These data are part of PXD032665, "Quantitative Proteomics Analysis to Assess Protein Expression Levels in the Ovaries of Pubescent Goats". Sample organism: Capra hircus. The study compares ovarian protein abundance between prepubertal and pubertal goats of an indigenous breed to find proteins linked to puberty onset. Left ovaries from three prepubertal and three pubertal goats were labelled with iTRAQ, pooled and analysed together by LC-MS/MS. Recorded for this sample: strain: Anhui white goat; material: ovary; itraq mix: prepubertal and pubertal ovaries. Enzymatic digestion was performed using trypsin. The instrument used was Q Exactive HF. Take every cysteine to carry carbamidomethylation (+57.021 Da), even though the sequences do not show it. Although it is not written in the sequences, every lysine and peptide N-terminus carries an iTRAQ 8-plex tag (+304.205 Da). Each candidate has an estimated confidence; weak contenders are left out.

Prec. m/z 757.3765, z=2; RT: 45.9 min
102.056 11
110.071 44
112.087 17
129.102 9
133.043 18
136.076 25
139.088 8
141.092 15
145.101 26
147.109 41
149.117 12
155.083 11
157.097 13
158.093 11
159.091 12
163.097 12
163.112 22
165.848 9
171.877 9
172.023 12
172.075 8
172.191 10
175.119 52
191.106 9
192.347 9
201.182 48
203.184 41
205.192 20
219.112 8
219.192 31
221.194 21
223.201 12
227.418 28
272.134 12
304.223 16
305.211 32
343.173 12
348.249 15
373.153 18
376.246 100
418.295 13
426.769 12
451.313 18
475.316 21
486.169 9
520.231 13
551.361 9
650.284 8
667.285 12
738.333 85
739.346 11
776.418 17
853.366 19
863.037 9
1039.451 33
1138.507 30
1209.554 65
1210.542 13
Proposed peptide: AVWDAFCANR
Confidence: very high
Formula: C60[13C]7H100N19[15N]O18S
Mass error: -4.4 ppm
Share of listed intensity explained: 41%
Measured neutral mass: 1512.738 Da
Residues the ladder does not order: A5-F6, C7-N9
Peak assignments: 112.087 -> Imm-R-NH3, 133.043 -> Imm-C(cam), 158.093 -> y1-NH3, 159.091 -> Imm-W, 175.119 -> y1, 272.134 -> y2-NH3, 305.211 -> cleaved tag, 343.173 -> y3-NH3, 348.249 -> a1, 376.246 -> b1, 475.316 -> b2, 520.231 -> y4, 650.284 -> y5-NH3, 738.333 -> y6, 776.418 -> b4, 853.366 -> y7, 1039.451 -> y8, 1138.507 -> y9